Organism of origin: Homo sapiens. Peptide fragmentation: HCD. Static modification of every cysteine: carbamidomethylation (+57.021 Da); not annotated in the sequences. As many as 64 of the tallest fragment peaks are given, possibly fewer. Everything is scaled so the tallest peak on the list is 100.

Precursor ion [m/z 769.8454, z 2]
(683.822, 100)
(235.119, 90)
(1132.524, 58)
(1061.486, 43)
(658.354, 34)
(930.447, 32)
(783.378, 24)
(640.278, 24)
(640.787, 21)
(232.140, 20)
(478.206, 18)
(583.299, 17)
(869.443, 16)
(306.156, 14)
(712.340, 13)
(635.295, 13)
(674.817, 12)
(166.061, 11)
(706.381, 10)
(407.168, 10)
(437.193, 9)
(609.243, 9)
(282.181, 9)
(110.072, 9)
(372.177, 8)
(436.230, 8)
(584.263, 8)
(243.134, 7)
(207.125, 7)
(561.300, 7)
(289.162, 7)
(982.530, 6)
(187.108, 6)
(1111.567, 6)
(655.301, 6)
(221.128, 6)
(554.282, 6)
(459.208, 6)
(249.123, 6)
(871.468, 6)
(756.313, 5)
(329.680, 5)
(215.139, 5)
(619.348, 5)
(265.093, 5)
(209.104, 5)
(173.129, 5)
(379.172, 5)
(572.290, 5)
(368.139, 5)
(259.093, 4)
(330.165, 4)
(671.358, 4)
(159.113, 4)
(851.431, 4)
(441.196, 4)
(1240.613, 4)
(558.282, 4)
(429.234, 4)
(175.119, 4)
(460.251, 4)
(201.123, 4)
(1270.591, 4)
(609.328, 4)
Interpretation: GDPHAMFAEFFGGR (0.99)
Monoisotopic mass: 1537.6772 Da | Error: -0.6 ppm | Protein: DnaJ homolog subfamily B member 1 (DNAJB1, P25685) | Protein positions: 96-109 | Taxon: Homo sapiens | Observed mass: 1537.676 Da | Residues whose order the peaks leave open: G1-D2
Fragment assignments: 175.119 (y1); 232.140 (y2); 289.162 (y3); 436.230 (y4); 583.299 (y5); 712.340 (y6); 783.378 (y7); 930.447 (y8); 1061.486 (y9); 1132.524 (y10); 635.295 (y11^2); 683.822 (y12^2); 407.168 (b4); 478.206 (b5); 609.243 (b6); 756.313 (b7); 674.817 (y12-18^2); 379.172 (a4); 207.125 (int PH-28); 209.104 (int HA); 235.119 (int PH); 306.156 (int PHA); 437.193 (int PHAM); 584.263 (int PHAMF); 655.301 (int PHAMFA); 110.072 (immonium H)